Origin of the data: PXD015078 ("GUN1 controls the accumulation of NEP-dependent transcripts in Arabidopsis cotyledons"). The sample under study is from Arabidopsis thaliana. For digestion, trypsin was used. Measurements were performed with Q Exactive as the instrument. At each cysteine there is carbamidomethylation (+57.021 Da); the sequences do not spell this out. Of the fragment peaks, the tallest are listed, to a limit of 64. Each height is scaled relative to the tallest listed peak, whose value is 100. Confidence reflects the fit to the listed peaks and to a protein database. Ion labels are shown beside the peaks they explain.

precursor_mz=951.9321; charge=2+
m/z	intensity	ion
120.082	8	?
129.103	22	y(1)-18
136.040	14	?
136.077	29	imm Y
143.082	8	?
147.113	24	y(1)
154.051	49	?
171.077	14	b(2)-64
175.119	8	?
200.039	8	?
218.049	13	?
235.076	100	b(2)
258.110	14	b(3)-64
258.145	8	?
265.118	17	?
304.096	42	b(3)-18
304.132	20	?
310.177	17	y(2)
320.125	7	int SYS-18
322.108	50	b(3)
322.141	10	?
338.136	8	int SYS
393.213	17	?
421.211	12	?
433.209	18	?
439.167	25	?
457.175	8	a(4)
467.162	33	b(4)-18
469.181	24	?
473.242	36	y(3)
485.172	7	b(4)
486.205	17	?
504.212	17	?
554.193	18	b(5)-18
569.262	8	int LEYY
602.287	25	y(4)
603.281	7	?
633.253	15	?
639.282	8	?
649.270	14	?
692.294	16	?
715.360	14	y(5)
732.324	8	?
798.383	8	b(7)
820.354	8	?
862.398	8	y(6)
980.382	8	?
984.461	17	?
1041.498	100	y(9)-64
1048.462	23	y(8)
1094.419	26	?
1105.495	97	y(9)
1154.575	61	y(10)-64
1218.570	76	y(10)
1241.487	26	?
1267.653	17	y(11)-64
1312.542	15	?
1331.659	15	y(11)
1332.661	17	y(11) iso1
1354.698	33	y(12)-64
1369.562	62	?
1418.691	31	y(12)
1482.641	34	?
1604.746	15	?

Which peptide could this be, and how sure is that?
SM(ox)SYSIIGGEM(ox)LEYYK
Confidence: 0.99

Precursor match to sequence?
Calculation gives m/z 951.9286, hence an error of +3.6 ppm.

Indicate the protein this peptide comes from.
MLP-like protein 423 (MLP423, Q93VR4), residues 83 to 98; the same sequence is also encoded elsewhere (other genes: 1).

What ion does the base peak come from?
Assignment for m/z 235.076: b(2), i.e. the first 2 residues (SM), charge 1+.